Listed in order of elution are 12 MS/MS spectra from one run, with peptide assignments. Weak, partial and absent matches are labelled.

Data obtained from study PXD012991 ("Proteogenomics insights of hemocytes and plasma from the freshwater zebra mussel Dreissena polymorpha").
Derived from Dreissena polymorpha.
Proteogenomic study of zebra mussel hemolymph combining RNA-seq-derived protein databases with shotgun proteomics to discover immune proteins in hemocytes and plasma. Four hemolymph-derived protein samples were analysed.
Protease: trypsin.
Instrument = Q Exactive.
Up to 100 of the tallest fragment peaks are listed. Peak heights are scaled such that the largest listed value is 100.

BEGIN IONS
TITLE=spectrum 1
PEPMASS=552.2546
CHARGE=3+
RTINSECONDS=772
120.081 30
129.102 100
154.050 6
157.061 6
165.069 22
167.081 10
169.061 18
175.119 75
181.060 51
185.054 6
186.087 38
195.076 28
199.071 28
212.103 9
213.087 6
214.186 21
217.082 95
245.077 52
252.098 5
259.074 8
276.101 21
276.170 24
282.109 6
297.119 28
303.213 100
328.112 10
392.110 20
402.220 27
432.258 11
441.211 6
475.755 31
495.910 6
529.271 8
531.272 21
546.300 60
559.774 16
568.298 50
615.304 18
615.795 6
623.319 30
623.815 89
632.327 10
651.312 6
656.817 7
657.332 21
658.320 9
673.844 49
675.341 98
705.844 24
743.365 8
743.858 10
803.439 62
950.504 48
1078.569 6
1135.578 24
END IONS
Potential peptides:
  DEM[+15.9949]QGQFKENEKR, 99%
Molecular formula: C67H107N21O26S
Share of listed intensity explained: 72%
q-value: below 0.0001
Protein: Myosin motor domain-containing protein (DPMN_026642, A0A9D4RDQ0)
Residues: 1562-1574
Interpreted peaks:
immonium F	120.081
y1	175.119
internal-QG	186.087
a2	217.082
b2	245.077
internal-M[+15.9949]Q	276.101
internal-FK	276.170
y2	303.213
b3-64	328.112
b3	392.110
y6^2+	402.220
y3	432.258
y7^2+	475.755
y4-17	529.271
y8-17^2+	531.272
y4	546.300
y9^2+	568.298
y10-18^2+	623.319
y10-17^2+	623.815
y10^2+	632.327
y5-18	657.332
y5-17	658.320
y11-64^2+	673.844
y5	675.341
y11^2+	705.844
y6	803.439
y7	950.504
y8	1078.569
y9	1135.578

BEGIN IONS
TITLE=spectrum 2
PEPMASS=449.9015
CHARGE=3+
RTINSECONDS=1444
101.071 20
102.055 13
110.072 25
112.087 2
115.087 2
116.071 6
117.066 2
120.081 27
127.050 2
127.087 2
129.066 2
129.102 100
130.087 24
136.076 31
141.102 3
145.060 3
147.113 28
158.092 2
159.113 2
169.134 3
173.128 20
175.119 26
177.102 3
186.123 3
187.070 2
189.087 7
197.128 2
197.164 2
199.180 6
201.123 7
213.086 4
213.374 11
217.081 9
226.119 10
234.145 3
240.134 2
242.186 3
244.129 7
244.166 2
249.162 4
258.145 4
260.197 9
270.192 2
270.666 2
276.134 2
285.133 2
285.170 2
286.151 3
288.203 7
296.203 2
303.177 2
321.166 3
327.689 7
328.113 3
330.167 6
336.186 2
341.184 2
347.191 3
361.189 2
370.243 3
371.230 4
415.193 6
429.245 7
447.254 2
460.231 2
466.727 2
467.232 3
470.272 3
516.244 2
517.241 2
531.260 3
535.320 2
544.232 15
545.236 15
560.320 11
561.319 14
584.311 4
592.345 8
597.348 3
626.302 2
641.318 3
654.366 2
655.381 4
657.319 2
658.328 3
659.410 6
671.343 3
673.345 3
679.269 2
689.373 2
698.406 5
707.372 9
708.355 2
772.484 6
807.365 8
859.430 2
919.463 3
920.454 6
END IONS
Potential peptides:
  GKKDPDDGFQIK, 99%
Molecular formula: C59H94N16O20
Share of listed intensity explained: 37%
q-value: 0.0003
Protein: CYRIA/CYRIB Rac1 binding domain-containing protein (DPMN_115329, A0A9D4KLQ9)
Residues: 793-804
Interpreted peaks:
immonium Q	101.071
immonium F	120.081
y1-18	129.102
y1-17	130.087
y1	147.113
b2	186.123
y2-18	242.186
y2	260.197
b6^2+	321.166
y3-18	370.243
y3-17	371.230
b4	429.245
y8^2+	460.231
y4	535.320
y5	592.345
b6	641.318
y6	707.372

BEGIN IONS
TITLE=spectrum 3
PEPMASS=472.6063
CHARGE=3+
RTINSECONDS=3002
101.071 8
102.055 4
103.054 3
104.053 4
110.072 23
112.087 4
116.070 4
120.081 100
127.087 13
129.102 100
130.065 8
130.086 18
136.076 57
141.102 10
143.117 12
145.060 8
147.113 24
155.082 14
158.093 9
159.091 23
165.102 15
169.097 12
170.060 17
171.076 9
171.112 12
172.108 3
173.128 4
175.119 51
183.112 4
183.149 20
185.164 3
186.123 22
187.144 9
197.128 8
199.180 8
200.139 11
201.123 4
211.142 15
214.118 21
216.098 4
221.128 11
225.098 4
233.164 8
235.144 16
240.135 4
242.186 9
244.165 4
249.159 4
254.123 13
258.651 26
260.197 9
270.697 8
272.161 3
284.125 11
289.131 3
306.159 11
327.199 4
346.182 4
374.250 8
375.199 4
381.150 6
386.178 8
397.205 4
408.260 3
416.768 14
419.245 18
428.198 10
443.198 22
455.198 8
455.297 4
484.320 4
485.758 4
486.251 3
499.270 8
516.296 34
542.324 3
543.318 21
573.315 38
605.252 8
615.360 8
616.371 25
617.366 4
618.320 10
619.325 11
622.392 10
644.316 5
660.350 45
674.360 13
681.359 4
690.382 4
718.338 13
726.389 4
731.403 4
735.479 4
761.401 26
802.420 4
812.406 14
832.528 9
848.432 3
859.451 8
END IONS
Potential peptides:
  IKVNISTSGPLMR, 99%
Molecular formula: C61H110N18O18S
Share of listed intensity explained: 22%
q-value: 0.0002
Protein: RRM domain-containing protein (DPMN_181080, A0A9D4DDS2)
Residues: 435-447
Interpreted peaks:
immonium M	104.053
immonium R-17	112.087
y1-17	158.093
y1	175.119
b2	242.186
y4^2+	258.651
y2-17	289.131
y2	306.159
y3	419.245
b4	455.297
y4-17	499.270
y4	516.296
y5	573.315
y6	660.350
y7	761.401
y8	848.432

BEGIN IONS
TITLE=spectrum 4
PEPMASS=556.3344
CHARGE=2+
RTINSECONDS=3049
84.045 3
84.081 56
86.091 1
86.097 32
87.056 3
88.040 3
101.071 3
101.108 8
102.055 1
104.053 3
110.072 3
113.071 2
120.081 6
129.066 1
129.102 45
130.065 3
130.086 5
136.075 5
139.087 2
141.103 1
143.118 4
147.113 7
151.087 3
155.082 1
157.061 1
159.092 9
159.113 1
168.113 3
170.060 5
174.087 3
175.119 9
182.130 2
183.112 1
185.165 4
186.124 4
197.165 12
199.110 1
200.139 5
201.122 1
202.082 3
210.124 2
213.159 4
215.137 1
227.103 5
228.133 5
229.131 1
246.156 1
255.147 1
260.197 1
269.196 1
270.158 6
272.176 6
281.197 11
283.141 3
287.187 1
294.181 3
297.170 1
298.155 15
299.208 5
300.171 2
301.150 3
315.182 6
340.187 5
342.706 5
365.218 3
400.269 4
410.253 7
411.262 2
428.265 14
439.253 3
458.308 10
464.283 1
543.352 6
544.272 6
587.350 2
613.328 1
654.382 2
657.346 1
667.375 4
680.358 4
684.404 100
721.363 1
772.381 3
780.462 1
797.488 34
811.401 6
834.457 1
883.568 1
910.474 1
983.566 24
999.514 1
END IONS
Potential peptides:
  KWIPELVAR, 99%
Molecular formula: C53H86N14O12
Share of listed intensity explained: 63%
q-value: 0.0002
Protein: methylmalonate-semialdehyde dehydrogenase (CoA acylating) (DPMN_094828, A0A9D4L5R8)
Residues: 319-327
Interpreted peaks:
immonium E-18	84.045
immonium K-17	84.081
immonium L/I	86.097
a1	101.108
immonium E	102.055
immonium W	159.092
y1	175.119
internal-LV-28	185.165
internal-PE-28	199.110
internal-LV	213.159
internal-PE	227.103
y2-17	229.131
y2	246.156
internal-WI-28	272.176
a2	287.187
y5^2+	294.181
b2-18	297.170
b2-17	298.155
internal-WI	300.171
b2	315.182
internal-IPE	340.187
y6^2+	342.706
a3	400.269
b3-18	410.253
b3	428.265
internal-PELV	439.253
y4	458.308
y5	587.350
y6-17	667.375
y6	684.404
y7-17	780.462
y7	797.488
y8	983.566

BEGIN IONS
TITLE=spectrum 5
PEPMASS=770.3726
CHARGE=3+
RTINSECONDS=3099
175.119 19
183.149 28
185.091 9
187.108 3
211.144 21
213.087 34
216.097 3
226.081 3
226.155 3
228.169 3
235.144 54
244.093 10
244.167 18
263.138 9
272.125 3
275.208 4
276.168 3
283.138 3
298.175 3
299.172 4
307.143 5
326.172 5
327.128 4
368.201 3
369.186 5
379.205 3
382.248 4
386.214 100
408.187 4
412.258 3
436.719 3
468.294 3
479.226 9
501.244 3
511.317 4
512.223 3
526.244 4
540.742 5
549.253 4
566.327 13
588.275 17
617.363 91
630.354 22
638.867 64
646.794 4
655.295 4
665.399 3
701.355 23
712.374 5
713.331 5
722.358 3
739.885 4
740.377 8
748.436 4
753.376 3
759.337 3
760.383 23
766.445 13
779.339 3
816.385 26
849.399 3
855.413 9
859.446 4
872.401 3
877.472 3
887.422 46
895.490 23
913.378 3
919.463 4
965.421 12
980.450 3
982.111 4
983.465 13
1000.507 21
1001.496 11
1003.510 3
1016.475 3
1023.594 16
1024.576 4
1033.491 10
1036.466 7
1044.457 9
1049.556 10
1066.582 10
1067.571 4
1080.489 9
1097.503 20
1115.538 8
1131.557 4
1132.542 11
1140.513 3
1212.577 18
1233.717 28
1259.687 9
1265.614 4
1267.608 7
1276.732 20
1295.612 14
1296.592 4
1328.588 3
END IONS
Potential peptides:
  LAGHM[+15.9949]LTDQNPDIADLSDPNR, 90%
Molecular formula: C95H153N29O36S
Share of listed intensity explained: 33%
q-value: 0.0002
Protein: Mitochondria-eating protein (DPMN_104258, A0A9D4HCR6)
Residues: 124-144
Interpreted peaks:
y1	175.119
internal-PDI	326.172
internal-NPD	327.128
y3-17	369.186
b4	379.205
y3	386.214
y4	501.244
b5	526.244
b10-17^2+	540.742
b10^2+	549.253
y5	588.275
b12^2+	655.295
y6	701.355
b7-18	722.358
b7	740.377
y7	816.385
b8	855.413
y8	887.422
b9-64	919.463
b9	983.465
y9	1000.507
b10-17	1080.489
b10	1097.503
y10	1115.538
y11	1212.577

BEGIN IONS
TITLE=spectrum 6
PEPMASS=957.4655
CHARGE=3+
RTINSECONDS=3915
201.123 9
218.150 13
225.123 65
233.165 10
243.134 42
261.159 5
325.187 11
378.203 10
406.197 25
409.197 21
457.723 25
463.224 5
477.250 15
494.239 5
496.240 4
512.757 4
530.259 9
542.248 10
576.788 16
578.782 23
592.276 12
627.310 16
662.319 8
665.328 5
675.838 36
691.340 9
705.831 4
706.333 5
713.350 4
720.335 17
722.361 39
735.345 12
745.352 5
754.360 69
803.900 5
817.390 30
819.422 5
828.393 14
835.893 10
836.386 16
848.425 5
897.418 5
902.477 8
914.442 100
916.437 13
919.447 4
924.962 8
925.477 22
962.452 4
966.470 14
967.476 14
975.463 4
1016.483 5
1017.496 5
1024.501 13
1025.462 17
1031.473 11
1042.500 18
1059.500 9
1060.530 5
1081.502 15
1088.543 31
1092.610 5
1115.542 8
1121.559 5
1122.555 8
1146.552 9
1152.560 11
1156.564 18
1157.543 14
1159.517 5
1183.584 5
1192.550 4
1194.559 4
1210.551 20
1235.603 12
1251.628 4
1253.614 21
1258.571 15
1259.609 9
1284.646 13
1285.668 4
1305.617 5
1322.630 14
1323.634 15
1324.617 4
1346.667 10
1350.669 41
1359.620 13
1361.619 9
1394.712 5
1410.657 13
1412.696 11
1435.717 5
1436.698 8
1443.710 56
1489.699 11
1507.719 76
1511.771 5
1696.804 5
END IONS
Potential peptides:
  FLPLSTHEYPVQVTTDQPPPESMTR, 90%
Molecular formula: C128H196N32O41S
Share of listed intensity explained: 27%
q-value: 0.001
Protein: Friend leukemia integration 1 transcription factor (DPMN_152371, A0A9D4J7V1)
Residues: 229-253
Interpreted peaks:
a2	233.165
b2	261.159
internal-PVQ	325.187
y7^2+	409.197
y8^2+	457.723
y4	494.239
internal-PLSTHE	665.328
y6	720.335
y7	817.390
y8-17	897.418
y8	914.442
b8	925.477
y9-18	1024.501
y9-17	1025.462
y9	1042.500
b9	1088.543
y11	1258.571
b11	1284.646
y23^2+	1305.617
y12	1359.620
b12-18	1394.712
b13	1511.771

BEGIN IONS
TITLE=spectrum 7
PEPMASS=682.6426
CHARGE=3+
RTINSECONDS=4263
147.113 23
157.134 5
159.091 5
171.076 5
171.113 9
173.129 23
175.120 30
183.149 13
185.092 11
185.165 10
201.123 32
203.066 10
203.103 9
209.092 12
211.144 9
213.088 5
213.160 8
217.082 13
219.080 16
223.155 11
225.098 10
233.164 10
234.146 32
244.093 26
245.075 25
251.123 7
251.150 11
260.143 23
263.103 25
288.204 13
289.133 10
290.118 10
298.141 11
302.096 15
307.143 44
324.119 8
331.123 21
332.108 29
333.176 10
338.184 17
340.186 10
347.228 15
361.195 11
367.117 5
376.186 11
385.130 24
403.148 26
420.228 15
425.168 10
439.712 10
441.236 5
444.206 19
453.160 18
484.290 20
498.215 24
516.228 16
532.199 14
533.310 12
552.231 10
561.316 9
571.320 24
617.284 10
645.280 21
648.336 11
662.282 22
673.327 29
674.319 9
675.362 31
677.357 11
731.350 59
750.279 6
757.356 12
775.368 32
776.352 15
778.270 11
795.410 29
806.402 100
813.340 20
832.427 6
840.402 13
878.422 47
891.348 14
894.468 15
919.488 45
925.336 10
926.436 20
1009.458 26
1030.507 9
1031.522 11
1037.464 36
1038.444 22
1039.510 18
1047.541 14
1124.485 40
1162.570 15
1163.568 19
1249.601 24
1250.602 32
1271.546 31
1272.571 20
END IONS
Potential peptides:
  MKTDDALFDMFC[+57.0215]SHISK, 99%
Molecular formula: C88H136N22O28S3
Share of listed intensity explained: 34%
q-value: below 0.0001
Protein: Sphingomyelin phosphodiesterase (DPMN_009325, A0A9D4RXY7)
Residues: 575-591
Interpreted peaks:
y1	147.113
y2	234.146
b2	260.143
internal-DDA	302.096
internal-TDD	332.108
internal-SHI	338.184
y3	347.228
b3	361.195
internal-C[+57.0215]SH-18	367.117
internal-LFD	376.186
internal-C[+57.0215]SH	385.130
internal-TDDA	403.148
y7^2+	439.712
y4	484.290
internal-C[+57.0215]SHI	498.215
internal-FC[+57.0215]SH	532.199
y5	571.320
b6	662.282
y6	731.350
b7-18	757.356
b7	775.368
y7	878.422
y8	1009.458
b9	1037.464
y9	1124.485
y10	1271.546

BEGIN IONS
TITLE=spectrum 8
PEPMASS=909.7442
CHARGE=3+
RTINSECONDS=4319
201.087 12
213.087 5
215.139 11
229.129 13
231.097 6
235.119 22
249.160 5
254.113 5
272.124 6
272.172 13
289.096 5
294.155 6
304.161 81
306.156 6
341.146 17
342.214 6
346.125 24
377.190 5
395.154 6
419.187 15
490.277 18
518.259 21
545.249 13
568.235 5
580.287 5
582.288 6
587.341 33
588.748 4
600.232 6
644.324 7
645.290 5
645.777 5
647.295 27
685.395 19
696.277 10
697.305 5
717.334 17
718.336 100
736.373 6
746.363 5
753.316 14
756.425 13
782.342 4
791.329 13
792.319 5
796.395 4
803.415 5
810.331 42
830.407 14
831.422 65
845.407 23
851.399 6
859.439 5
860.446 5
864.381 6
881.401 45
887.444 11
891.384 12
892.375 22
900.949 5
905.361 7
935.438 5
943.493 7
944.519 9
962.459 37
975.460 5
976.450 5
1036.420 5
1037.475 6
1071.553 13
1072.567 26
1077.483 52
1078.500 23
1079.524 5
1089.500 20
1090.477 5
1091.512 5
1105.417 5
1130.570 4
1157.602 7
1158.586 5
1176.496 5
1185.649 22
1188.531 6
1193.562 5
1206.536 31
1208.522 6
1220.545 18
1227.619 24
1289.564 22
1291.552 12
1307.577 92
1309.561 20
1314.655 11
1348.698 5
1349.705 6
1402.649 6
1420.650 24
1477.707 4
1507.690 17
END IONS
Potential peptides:
  IAPHAPSEGDNMSITEDMIAEVDER, 99%
Molecular formula: C112H179N31O44S2
Share of listed intensity explained: 54%
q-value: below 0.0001
Protein: Ankyrin (DPMN_032705, A0A9D4RI74)
Residues: 666-690
Interpreted peaks:
internal-AE	201.087
internal-TE-18	213.087
internal-IT	215.139
internal-TE	231.097
internal-PH	235.119
y2	304.161
internal-APH	306.156
internal-TED	346.125
internal-APHA	377.190
y3	419.187
b5	490.277
y4	518.259
b11^2+	545.249
b6	587.341
b13-18^2+	645.290
b13-17^2+	645.777
y5	647.295
y6	718.336
b8	803.415
y7	831.422
y8	962.459
b10	975.460
y9	1077.483
b11	1089.500
y10-18	1188.531
y10	1206.536
b12	1220.545
b13-18	1289.564
b13	1307.577
b14-18	1402.649
b14	1420.650
y13	1507.690

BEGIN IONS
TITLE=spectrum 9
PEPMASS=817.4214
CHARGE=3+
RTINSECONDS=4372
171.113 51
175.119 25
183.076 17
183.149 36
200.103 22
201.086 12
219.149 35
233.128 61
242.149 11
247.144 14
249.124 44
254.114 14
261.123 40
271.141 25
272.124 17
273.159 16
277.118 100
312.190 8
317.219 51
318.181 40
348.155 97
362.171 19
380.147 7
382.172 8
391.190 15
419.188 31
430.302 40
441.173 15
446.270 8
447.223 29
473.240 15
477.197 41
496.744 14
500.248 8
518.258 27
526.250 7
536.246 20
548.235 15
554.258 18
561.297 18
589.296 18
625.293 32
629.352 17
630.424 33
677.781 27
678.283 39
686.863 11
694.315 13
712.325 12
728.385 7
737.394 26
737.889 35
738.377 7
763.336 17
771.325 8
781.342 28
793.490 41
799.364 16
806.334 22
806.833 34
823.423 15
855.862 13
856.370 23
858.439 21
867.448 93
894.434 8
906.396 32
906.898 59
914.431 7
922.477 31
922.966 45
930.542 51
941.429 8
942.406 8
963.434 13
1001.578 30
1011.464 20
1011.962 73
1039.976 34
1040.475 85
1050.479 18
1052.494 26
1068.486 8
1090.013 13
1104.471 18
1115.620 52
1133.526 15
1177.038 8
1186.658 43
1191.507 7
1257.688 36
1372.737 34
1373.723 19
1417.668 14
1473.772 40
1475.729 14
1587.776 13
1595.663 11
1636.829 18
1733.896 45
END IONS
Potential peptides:
  AVFEAAQPYTDAANAHYSILGLK, 90%
Molecular formula: C112H168N28O34
Share of listed intensity explained: 46%
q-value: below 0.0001
Protein: Dolichyl-diphosphooligosaccharide--protein glycosyltransferase subunit 2 (DPMN_069810, A0A9D3YZQ2)
Residues: 36-58
Interpreted peaks:
b2	171.113
internal-EAA-18	254.114
internal-AAQ	271.141
internal-EAA	272.124
y3	317.219
b3	318.181
internal-FEA	348.155
internal-PYT	362.171
internal-YTD	380.147
y4	430.302
b4	447.223
internal-PYTD	477.197
b5-18	500.248
b5	518.258
internal-PYTDA	548.235
b6	589.296
y12^2+	629.352
y6	630.424
y13^2+	686.863
y14-18^2+	728.385
y14^2+	737.394
y14^2+ M+1	737.889
y7	793.490
y16-18^2+	858.439
y16^2+	867.448
y17-18^2+	922.477
y17-17^2+	922.966
y8	930.542
y9	1001.578
y10	1115.620
y11	1186.658
y12	1257.688
y13	1372.737
y14	1473.772
y15	1636.829
y16	1733.896

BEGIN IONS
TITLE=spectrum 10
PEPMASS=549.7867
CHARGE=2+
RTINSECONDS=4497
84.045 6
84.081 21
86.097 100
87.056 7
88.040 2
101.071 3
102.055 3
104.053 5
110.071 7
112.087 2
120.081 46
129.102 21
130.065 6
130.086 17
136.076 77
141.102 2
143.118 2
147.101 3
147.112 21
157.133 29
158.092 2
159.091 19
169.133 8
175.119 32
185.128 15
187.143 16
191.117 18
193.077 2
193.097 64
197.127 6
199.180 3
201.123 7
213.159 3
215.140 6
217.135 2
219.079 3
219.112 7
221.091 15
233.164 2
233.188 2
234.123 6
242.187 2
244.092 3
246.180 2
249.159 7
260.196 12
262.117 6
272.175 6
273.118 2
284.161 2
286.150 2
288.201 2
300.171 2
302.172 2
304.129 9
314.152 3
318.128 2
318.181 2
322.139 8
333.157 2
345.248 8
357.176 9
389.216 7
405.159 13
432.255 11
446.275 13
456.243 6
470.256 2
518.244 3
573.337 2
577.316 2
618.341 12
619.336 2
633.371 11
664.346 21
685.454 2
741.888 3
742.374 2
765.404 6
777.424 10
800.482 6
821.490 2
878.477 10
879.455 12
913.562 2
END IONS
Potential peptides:
  GYTLSMWLK, 99%
Molecular formula: C52H79N11O13S
Share of listed intensity explained: 60%
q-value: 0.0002
Protein: Uncharacterized protein (DPMN_186670, A0A9D4DQ24)
Residues: 80-88
Interpreted peaks:
immonium K-17	84.081
immonium L/I	86.097
immonium M	104.053
y1-18	129.102
y1-17	130.086
immonium Y	136.076
y1	147.112
immonium W	159.091
internal-TL-28	187.143
a2	193.097
internal-TL-18	197.127
internal-LS	201.123
internal-TL	215.140
internal-SM	219.079
b2	221.091
y2-18	242.187
y2	260.196
internal-WL-28	272.175
internal-TLS-18	284.161
internal-WL	300.171
internal-TLS	302.172
b3-18	304.129
internal-MW	318.128
b3	322.139
y6^2+	389.216
internal-SMW	405.159
y3	446.275
internal-LSMW	518.244
y4	577.316
y5	664.346
y6	777.424
y7	878.477

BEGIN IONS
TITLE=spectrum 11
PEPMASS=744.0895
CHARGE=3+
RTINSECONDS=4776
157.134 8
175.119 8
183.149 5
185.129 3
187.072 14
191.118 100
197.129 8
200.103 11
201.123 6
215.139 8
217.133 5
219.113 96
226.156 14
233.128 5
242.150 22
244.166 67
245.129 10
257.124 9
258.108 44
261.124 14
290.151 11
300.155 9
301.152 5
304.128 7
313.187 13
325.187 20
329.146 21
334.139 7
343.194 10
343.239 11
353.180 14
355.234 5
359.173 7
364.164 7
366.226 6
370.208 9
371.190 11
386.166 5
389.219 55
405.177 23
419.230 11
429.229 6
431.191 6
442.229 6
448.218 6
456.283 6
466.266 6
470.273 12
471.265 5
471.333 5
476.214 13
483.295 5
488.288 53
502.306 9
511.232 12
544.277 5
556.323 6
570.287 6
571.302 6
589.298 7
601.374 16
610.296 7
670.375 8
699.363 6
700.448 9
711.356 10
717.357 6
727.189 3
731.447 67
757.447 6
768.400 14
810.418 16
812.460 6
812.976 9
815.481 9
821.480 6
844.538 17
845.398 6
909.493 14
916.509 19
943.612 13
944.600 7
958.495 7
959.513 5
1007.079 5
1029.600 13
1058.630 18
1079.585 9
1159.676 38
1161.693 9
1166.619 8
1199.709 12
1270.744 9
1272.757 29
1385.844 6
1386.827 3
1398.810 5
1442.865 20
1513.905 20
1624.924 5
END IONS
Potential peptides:
  FAADAIQAGLLTDVLPYKVPK, 99%
Molecular formula: C105H168N24O29
Share of listed intensity explained: 67%
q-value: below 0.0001
Interpreted peaks:
internal-AI-28	157.134
internal-AI	185.129
internal-AD	187.072
a2	191.118
internal-VP	197.129
internal-QA	200.103
internal-LT	215.139
b2	219.113
y2-18	226.156
internal-PY-28	233.128
internal-IQ	242.150
y2	244.166
internal-QAG	257.124
internal-AAD	258.108
internal-PY	261.124
b3	290.151
internal-DAI	300.155
internal-AIQ	313.187
internal-AADA	329.146
y3	343.239
internal-AGLL	355.234
y6^2+	366.226
internal-IQAG	370.208
internal-ADAI	371.190
internal-PYK	389.219
b4	405.177
a5	448.218
y4	471.333
b5	476.214
internal-PYKV	488.288
internal-LPYK	502.306
b6	589.298
b7	717.357
y6	731.447
y14^2+	757.447
y15-17^2+	812.976
y15^2+	821.480
y7	844.538
b10	958.495
y9	1058.630
y10	1159.676
y11	1272.757
y12	1385.844
y13	1442.865
y14	1513.905
y15-17	1624.924

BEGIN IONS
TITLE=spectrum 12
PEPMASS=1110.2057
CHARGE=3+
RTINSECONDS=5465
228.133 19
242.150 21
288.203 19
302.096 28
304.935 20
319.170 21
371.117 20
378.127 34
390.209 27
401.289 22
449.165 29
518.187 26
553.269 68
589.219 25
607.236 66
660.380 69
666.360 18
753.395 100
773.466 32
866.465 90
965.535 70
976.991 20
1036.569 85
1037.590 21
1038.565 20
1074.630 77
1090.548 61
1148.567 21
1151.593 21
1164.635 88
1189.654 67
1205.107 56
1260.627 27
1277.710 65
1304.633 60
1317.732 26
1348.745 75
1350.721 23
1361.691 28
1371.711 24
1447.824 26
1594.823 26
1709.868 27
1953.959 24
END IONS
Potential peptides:
  MTQIM[+15.9949]FETFNC[+57.0215]PAMYVAIQAVLSLYASGR, 55%
  MTQIMFETFNC[+57.0215]PAM[+15.9949]YVAIQAVLSLYASGR, 20%
  M[+15.9949]TQIMFETFNC[+57.0215]PAMYVAIQAVLSLYASGR, 10%
The peaks do not settle the modification site.
Interpreted peaks (first sequence):
internal-QI	242.150
y3	319.170
y4	390.209
y5	553.269
y6	666.360
y7	753.395
y8	866.465
y9	965.535
y10	1036.569
y11	1164.635
y12	1277.710
y13	1348.745
y14	1447.824
Another precursor seems to contribute: SAFDDAIAELDNLNEDNYKDSTLIMQLLR [z=3] - y2 288.203, b6 607.236, y5 660.380, y6 773.466, y9 1074.630, y10 1189.654, y14 1709.868